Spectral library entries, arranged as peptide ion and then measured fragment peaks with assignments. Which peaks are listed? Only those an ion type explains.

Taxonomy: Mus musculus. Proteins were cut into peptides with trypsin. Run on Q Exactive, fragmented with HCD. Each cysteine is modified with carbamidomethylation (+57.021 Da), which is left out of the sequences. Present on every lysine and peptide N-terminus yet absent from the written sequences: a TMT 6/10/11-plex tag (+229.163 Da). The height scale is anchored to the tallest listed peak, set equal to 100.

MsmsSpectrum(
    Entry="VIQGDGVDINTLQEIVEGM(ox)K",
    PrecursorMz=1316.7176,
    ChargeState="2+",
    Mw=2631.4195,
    mass=[198.088,201.124,216.098,229.119,230.170,242.150,258.109,301.244,329.239,376.276,414.328,442.323,459.313,516.335,523.312,542.387,570.382,580.333,645.376,709.377,725.404,742.430,799.452,808.443,857.529,870.523,898.521,921.530,986.575,1013.548,1114.630,1126.633,1227.709,1240.680,1241.679,1284.721,1328.763,1341.712,1442.802,1443.800,1555.881],
    height=[2,2,2,1,100,3,2,39,61,19,7,31,8,32,1,5,18,8,18,3,2,33,10,2,7,5,8,1,5,21,4,3,2,3,3,3,2,1,2,2,2],
    assignment=["NT-H2O internal","DI-CO internal","NT internal","DI internal","whole tag","IQ internal","QE internal","a1","b1","y1","a2","b2","y2-CH4SO","y3-CH4SO","y2","a3","b3","y3","y4-CH4SO","y4","b5-NH3","b5","b6","y5","y6-CH4SO","a7","b7","y6","y7-CH4SO","b8","y8-CH4SO","b9","y9-CH4SO","b10","b10 13C","parent-CH4SO++","y10-CH4SO","b11","y11-CH4SO","y11-CH4SO 13C","y12-CH4SO"]
)
Confidence in the match: 0.99